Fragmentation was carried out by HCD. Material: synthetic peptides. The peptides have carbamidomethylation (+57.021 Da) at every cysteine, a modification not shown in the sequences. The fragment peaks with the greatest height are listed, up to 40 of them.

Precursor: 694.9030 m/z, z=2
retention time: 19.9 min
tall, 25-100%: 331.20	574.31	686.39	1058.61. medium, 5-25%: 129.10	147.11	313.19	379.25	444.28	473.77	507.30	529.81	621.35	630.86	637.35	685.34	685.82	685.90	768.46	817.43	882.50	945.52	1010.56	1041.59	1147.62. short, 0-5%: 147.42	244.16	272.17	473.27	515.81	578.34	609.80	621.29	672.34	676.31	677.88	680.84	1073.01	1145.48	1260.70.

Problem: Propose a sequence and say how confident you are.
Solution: KLHQNPNLLPSK
Match confidence: firm

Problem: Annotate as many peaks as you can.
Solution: y1-H2O 129.10, y1 147.11, y3-H2O 313.19, y3 331.20, b3 379.25, y4 444.28, b8²⁺ 473.27, b8²⁺+i 473.77, b4 507.30, b9²⁺ 529.81, y10²⁺ 574.31, b10²⁺ 578.34, b5 621.35, y11²⁺ 630.86, parent-H2O²⁺ 685.90, parent-NH3²⁺ 686.39, y7 768.46, y8 882.50, b8 945.52, y9 1010.56, b9-NH3 1041.59, b9 1058.61, y10 1147.62, y11 1260.70

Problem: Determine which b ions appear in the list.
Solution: b3, b4, b5, b8, b9 and b10.

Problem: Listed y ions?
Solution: y1, y3, y4, y7, y8, y9, y10 and y11.